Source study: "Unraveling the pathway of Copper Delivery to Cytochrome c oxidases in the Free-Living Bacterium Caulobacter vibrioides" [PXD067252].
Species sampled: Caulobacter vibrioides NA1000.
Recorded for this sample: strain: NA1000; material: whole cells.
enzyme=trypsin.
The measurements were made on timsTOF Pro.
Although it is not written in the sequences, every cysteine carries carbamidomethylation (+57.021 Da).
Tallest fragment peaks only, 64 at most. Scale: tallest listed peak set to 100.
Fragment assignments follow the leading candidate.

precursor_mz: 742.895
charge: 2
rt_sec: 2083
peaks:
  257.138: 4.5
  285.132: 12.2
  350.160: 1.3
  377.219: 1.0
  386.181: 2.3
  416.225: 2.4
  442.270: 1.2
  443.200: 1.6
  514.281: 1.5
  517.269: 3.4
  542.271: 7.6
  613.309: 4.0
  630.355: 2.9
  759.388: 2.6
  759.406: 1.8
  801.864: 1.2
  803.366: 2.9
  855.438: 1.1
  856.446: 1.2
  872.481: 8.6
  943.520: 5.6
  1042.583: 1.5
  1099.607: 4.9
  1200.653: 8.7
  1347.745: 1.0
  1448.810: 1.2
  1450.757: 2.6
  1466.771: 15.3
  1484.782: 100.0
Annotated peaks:
a2+	257.14
b2+	285.13
b3+	386.18
y4+	416.23
b4+	443.20
y5+	517.27
b5+	542.27
b6+	613.31
y6+	630.36
y7+	759.41
b8+	855.44
y8+	872.48
y9+	943.52
y10+	1042.58
y11+	1099.61
y12+	1200.65
y13+	1347.75
precursor+	1484.78
Matches:
1) HFTGVALELTPSGR (99%)
Monoisotopic mass: 1483.7783 Da; Share of listed intensity explained: 84%; Bond coverage: 10 of 13; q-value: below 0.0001; Organism: Caulobacter vibrioides; Residues whose order the peaks leave open: P11-R14